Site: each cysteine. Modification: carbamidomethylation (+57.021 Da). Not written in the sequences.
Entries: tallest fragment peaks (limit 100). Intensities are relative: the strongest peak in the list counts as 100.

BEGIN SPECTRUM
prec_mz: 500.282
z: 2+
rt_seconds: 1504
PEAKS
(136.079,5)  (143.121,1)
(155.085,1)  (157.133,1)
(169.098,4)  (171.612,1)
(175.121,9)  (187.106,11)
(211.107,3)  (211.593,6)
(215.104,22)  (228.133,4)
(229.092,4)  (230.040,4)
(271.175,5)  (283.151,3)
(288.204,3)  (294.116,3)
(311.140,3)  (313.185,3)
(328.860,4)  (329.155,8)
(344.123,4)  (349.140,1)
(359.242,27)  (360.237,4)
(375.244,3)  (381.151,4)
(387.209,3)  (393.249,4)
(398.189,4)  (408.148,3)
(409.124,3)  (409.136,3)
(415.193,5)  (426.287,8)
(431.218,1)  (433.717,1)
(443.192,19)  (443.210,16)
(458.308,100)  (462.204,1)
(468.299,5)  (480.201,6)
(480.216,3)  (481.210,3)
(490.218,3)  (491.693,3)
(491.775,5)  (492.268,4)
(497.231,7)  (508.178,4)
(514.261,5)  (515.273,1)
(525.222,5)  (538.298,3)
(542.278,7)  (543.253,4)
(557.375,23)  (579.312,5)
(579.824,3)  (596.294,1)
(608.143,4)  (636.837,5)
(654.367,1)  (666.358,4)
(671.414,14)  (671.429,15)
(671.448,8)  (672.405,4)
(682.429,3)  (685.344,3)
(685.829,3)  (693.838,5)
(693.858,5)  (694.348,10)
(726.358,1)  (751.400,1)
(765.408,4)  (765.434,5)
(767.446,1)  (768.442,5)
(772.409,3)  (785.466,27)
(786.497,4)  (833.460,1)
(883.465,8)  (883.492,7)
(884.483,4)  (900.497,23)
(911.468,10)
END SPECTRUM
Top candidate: VDNNVVALR, 99%
PTMs: none
Molecular formula: C42H74N14O14
Explained intensity: 59%
Bonds covered: 8 of 8
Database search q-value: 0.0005
Neutral mass: 998.549 Da
Residues the ladder does not order: none
Assignments: 175.121 is y1, 288.204 is y2, 359.242 is y3, 458.308 is y4, 557.375 is y5, 671.414 is y6, 785.466 is y7, 393.249 is y7(2+), 900.497 is y8, 215.104 is b2, 329.155 is b3, 443.192 is b4, 542.278 is b5, 271.175 is y2-NH3, 768.442 is y7-NH3, 883.465 is y8-NH3, 311.140 is b3-H2O, 525.222 is b5-NH3, 694.348 is b7-H2O, 187.106 is a2, 415.193 is a4, 514.261 is a5, 491.775 is prec-NH3(2+), 229.092 is internal-NN, 313.185 is internal-NVV, 344.123 is internal-DNN, 492.268 is prec-NH3(2+)+i, 515.273 is a5+i

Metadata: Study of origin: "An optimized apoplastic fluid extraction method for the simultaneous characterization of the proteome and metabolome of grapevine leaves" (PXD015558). The sample was obtained from Vitis vinifera. Conditions of this sample: material: leaf apoplastic fluid; extract: apoplastic proteins, methanol/ammonium acetate precipitated, in-gel trypsin digest. The proteins had been digested by trypsin. The mass spectrometer was TripleTOF 6600.